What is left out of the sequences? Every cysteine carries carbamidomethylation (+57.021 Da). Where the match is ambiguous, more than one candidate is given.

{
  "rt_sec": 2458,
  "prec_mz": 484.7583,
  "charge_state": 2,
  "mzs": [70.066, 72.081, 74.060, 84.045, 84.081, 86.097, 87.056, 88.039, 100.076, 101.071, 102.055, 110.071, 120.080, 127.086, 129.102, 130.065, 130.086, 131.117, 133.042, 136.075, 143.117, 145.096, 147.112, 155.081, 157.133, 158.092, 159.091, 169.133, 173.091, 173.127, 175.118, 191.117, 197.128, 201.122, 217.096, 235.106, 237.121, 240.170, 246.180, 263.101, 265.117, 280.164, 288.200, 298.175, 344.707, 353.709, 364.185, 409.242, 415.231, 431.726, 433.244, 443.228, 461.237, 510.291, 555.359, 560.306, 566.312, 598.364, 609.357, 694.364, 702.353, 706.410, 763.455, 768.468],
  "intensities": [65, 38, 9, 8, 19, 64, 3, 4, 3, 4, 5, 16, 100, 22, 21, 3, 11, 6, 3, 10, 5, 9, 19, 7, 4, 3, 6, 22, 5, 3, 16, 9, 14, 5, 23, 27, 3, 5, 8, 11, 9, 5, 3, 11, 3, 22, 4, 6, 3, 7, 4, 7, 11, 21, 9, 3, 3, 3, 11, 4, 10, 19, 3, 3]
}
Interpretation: FDPVTYVK, probability 0.99
Modifications: none; Formula: C47H69N9O13; Mass error: +0.6 ppm; Intensity explained: 64%; Bonds covered: 6 of 7; From protein: AB hydrolase-1 domain-containing protein (PTTT1_LOCUS34628, A0A8J9X701); Protein positions: 272-279; Protein's organism: Phaeodactylum tricornutum
Fragment matches:
- immonium P, 70.066
- immonium V, 72.081
- immonium T, 74.060
- immonium K-NH3, 84.081
- immonium D, 88.039
- immonium F, 120.080
- y1-H2O, 129.102
- y1-NH3, 130.086
- immonium Y, 136.075
- y1, 147.112
- int(PV-CO), 169.133
- int(VT-CO), 173.127
- int(PV), 197.128
- int(VT), 201.122
- a2, 235.106
- int(TY-CO), 237.121
- y2, 246.180
- b2, 263.101
- int(TY), 265.117
- int(PVT-H2O), 280.164
- int(PVT), 298.175
- y6-H2O^2, 344.707
- y6^2, 353.709
- int(VTY), 364.185
- y3, 409.242
- int(PVTY), 461.237
- y4, 510.291
- int(PVTYV), 560.306
- y5, 609.357
- y6, 706.410

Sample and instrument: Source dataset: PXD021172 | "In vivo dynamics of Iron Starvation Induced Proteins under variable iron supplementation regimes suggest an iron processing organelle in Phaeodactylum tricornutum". Material from Phaeodactylum tricornutum was analysed. Recorded for this sample: material: cells. Cleavage enzyme: trypsin. Acquired on Q Exactive Plus.